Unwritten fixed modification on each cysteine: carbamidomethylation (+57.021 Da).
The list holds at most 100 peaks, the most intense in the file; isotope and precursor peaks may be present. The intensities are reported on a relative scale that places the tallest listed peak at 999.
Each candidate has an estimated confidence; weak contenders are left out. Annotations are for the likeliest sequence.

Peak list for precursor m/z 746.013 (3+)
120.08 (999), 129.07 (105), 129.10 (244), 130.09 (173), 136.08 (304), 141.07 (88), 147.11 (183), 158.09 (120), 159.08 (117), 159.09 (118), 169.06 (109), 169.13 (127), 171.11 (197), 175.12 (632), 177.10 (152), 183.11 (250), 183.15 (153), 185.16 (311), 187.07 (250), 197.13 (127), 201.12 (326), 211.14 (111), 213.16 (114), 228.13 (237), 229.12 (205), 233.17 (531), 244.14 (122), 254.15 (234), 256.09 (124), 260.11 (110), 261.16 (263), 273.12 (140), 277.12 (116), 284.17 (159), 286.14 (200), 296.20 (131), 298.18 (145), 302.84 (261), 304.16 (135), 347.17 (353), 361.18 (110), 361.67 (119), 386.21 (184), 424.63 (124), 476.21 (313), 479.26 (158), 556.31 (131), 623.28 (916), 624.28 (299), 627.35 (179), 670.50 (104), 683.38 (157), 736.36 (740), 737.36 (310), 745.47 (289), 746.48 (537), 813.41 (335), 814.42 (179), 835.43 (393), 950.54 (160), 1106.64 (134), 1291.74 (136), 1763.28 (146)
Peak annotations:
175.12 → y1
347.17 → y3
476.21 → y4
623.28 → y5
736.36 → y6
835.43 → y7
187.07 → b2
286.14 → b3
158.09 → y1-NH3
273.12 → y2-NH3
169.06 → b2-H2O
159.08 → a2
228.13 → int(VAG)
120.08 → immonium F
624.28 → y5 M+1
737.36 → y6 M+1
Top candidate: GEVAGIGSEEEDDIVIFEGDR (probable, 90%)
Elemental formula: C94H146N24O39

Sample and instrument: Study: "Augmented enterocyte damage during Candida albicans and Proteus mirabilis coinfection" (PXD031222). Species in the dataset: Candida albicans and Proteus mirabilis HI4320. Sample details: strain: HI4320; medium: KBM cell culture medium; treatment: none (unconditioned medium); time: 5 h. The peptides come from proteins digested with trypsin. Analysis was carried out on Q Exactive HF.